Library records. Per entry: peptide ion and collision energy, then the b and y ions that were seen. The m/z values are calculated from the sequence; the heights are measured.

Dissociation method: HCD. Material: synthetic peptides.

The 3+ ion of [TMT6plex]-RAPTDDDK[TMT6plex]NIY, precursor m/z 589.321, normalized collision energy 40
182.081 13 y1
193.639 20 b1²⁺
229.158 4 b2²⁺
277.684 3 b3²⁺
295.165 4 y2
328.208 5 b4²⁺
385.722 100 b5²⁺
386.271 14 b1
443.235 53 b6²⁺
457.308 6 b2
500.749 61 b7²⁺
655.409 2 b4
679.377 8 b8²⁺
736.399 28 b9²⁺
766.466 13 y4
770.436 18 b5
881.493 6 y5
885.463 9 b6
996.520 7 y6
1000.490 14 b7
1111.547 1 y7

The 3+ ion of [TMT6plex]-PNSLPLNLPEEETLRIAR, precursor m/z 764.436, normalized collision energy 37
175.119 50 y1
246.156 6 y2
314.716 5 y5²⁺
359.240 10 y3
365.240 20 y6²⁺
429.761 14 y7²⁺
441.266 7 b2
494.283 20 y8²⁺
528.298 36 b3
607.330 36 y10²⁺
641.382 100 b4
663.872 12 y11²⁺
720.894 5 y12²⁺
729.473 4 y6
738.435 4 b5
825.962 30 y14²⁺
851.519 23 b6
858.516 4 y7
882.504 5 y15²⁺
926.020 5 y16²⁺
965.562 33 b7
1059.094 12 b17²⁺
1078.646 12 b8
1213.654 15 y10

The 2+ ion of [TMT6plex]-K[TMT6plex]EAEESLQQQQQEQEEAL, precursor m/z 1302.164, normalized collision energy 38
587.428 62 b1
716.471 53 b2
751.417 82 b9²⁺
787.508 33 b3
815.446 76 b10²⁺
879.475 100 b11²⁺
916.550 70 b4
943.505 28 b12²⁺
1008.026 33 b13²⁺
1045.593 81 b5
1132.625 86 b6
1201.098 13 b16²⁺
1245.709 74 b7
1373.768 95 b8
1501.826 41 b9
1629.885 17 b10

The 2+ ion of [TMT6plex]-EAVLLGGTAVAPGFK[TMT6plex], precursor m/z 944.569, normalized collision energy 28
359.213 12 b1
376.276 21 y1
430.250 14 b2
529.318 39 b3
642.402 45 b4
677.418 100 y4
748.456 45 y5
755.486 58 b5
812.508 17 b6
847.524 14 y6
918.561 13 y7
970.577 14 b8
1019.609 8 y8
1041.614 15 b9
1076.630 13 y9
1133.652 49 y10
1140.683 37 b10
1211.720 57 b11
1246.736 23 y11
1359.820 11 y12
1458.888 7 y13
1512.862 5 b14

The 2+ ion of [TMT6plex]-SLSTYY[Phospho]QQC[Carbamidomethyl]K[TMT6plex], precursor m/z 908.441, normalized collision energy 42
317.202 100 b1
376.276 46 y1
430.286 51 b2
517.318 45 b3
536.306 41 y2
618.366 36 b4
664.365 21 y3
781.429 26 b5
792.424 13 y4
1024.459 6 b6
1035.453 4 y5
1152.518 3 b7
1198.516 3 y6

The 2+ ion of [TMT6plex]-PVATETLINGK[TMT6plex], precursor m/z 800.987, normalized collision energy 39
376.276 63 y1
426.291 63 b2
433.297 100 y2
497.328 52 b3
502.303 5 y7²⁺
547.340 48 y3
598.376 30 b4
660.424 35 y4
727.419 40 b5
773.508 12 y5
828.466 52 b6
874.556 15 y6
941.551 32 b7
1003.599 8 y7
1054.635 13 b8
1175.683 7 y9

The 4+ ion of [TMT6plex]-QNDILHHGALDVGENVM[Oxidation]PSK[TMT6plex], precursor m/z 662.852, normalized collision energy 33
280.684 16 y3²⁺
354.202 9 y4²⁺
376.276 21 y1
463.308 14 y2
475.766 1 b6²⁺
481.923 3 b11³⁺
533.953 6 b13³⁺
544.296 3 b7²⁺
560.361 100 y3
572.807 3 b8²⁺
576.967 4 b14³⁺
587.299 10 b3
608.325 6 b9²⁺
614.981 1 b15³⁺
648.004 1 b16³⁺
664.867 4 b10²⁺
700.383 3 b4
707.396 11 y4
722.381 26 b11²⁺
771.915 13 b12²⁺
800.426 9 b13²⁺
813.467 9 b5
864.947 14 b14²⁺
921.968 20 b15²⁺
950.526 7 b6
971.503 3 b16²⁺

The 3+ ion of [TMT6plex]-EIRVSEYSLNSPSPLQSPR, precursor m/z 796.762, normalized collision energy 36
175.119 10 y1
272.172 12 y2
314.703 8 b3²⁺
349.203 18 y6²⁺
359.213 18 b1
364.237 1 b4²⁺
392.719 4 y7²⁺
407.753 2 b5²⁺
441.246 11 y8²⁺
472.274 23 b6²⁺
484.762 4 y9²⁺
487.262 9 y4
553.806 9 b7²⁺
597.322 38 b8²⁺
598.325 3 y11²⁺
600.346 7 y5
628.398 2 b3
653.864 25 b9²⁺
697.399 52 y6
710.885 70 b10²⁺
754.401 49 b11²⁺
784.431 27 y7
802.928 2 b12²⁺
846.444 26 b13²⁺
881.484 100 y8
894.970 4 b14²⁺
943.541 8 b6
951.512 8 b15²⁺
968.516 37 y9
1015.537 22 y18²⁺
1059.057 3 b17²⁺
1082.559 39 y10
1106.604 7 b7
1107.584 11 b18²⁺
1193.636 11 b8
1195.643 10 y11
1282.675 8 y12
1306.720 7 b9
1420.763 9 b10
1445.738 7 y13
1507.795 7 b11
1574.781 2 y14

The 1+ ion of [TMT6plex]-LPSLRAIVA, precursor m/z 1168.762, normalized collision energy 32
343.254 100 b1
440.307 7 b2
527.339 21 b3
529.346 18 y5
640.423 29 b4
642.430 18 y6
796.524 77 b5
826.515 65 y8
867.561 26 b6
980.645 42 b7
1079.714 93 b8

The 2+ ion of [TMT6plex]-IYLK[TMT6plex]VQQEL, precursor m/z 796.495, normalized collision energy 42
132.102 7 y1
343.254 100 b1
389.203 2 y3
488.833 65 b4²⁺
506.318 91 b2
538.368 32 b5²⁺
602.397 40 b6²⁺
619.402 57 b3
666.426 17 b7²⁺
730.948 8 b8²⁺
973.588 14 y6
976.660 9 b4
1075.728 3 b5
1086.672 8 y7
1203.786 2 b6
1249.735 10 y8

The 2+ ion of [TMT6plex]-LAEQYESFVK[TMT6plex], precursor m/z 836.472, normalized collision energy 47
343.254 100 b1
376.276 49 y1
414.291 59 b2
475.344 19 y2
543.334 61 b3
622.413 6 y3
671.393 34 b4
709.445 8 y4
834.456 10 b5
838.487 2 y5
963.498 11 b6
1050.531 4 b7